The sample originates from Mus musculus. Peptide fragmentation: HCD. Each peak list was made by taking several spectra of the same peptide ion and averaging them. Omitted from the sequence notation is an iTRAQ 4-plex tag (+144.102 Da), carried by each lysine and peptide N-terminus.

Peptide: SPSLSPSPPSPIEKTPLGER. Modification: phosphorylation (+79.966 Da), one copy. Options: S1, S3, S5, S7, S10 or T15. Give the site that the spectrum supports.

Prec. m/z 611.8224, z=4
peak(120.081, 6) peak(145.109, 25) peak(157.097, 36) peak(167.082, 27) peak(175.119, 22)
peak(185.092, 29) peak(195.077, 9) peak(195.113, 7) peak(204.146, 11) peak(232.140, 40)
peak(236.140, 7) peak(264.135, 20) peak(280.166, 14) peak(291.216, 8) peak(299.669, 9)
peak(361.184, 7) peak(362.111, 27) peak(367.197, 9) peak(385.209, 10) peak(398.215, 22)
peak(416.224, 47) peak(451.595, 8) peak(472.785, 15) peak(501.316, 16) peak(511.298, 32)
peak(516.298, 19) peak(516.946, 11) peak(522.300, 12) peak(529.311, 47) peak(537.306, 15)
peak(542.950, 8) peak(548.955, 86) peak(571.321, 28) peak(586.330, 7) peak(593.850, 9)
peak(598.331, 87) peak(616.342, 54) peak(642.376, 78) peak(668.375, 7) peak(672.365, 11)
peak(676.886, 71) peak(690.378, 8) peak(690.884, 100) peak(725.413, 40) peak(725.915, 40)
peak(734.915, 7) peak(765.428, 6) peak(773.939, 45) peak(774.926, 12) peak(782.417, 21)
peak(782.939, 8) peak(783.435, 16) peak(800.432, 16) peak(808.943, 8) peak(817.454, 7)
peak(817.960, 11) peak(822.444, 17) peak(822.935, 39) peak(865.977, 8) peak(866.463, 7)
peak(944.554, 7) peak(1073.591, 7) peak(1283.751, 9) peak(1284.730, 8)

Position of the modification: S10. Written out: SPSLSPSPPS[+79.9663]PIEKTPLGER. A fit to y13+++ at 548.955, b7 at 800.432 and y13++ at 822.935 is obtained with S10 and not with S7. A fit to y13+++ at 548.955, b5 at 616.342 and y13++ at 822.935 is obtained with S10 and not with S5. Placement on S10 fits y7++ at 472.785, y8++ at 537.306 and y10++ at 642.376; placement on T15 does not.

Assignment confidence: 99%
Assigned peaks: 145.109 [cleaved tag], 157.097 [int(PS-CO)], 167.082 [int(PS-H2O)], 175.119 [y1], 185.092 [int(PS)], 195.113 [int(PP)], 204.146 [a1], 232.140 [b1], 361.184 [y3], 362.111 [int(PPS[+79.9663])], 385.209 [int(PSLS)], 398.215 [b3-H2O], 416.224 [b3], 472.785 [y7++], 501.316 [a4], 511.298 [b4-H2O], 529.311 [b4], 537.306 [y8++], 548.955 [y13+++], 571.321 [y5], 593.850 [y9++], 598.331 [b5-H2O], 616.342 [b5], 642.376 [y10++], 672.365 [y6], 676.886 [y11-H3PO4++], 725.413 [y12-H3PO4++], 725.915 [y12-H3PO4++ iso1], 773.939 [y13-H3PO4++], 782.417 [b7-H2O], 800.432 [b7], 817.454 [y14-H3PO4++], 817.960 [y14-H3PO4++ iso1], 822.935 [y13++], 865.977 [y15-H3PO4++], 866.463 [y14++], 944.554 [y7], 1073.591 [y8], 1283.751 [y10]